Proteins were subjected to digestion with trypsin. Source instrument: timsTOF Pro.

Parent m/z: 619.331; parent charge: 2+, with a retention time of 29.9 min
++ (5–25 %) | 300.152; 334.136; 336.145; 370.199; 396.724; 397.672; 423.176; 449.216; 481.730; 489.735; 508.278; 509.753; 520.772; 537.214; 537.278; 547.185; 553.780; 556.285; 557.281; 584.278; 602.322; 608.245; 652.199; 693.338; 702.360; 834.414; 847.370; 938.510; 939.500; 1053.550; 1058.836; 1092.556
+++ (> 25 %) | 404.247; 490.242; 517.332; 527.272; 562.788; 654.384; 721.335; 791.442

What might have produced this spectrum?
{"LADFHHIGSIK": 0.99}

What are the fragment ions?
b3 300.152, internal ADF 334.136, y4 404.247, b9 2+ 489.735, y5 517.332, y9 2+ 527.272, internal DFHH 537.214, b10-H2O 2+ 537.278, y10-H2O 2+ 553.780, a5 556.285, y10 2+ 562.788, b5 584.278, y6 654.384, a6 693.338, b6 721.335, y7 791.442, b7 834.414, y8 938.510, y9 1053.550

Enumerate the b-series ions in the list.
b3, b5, b6, b7 and b9.

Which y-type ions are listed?
y4, y5, y6, y7, y8, y9 and y10.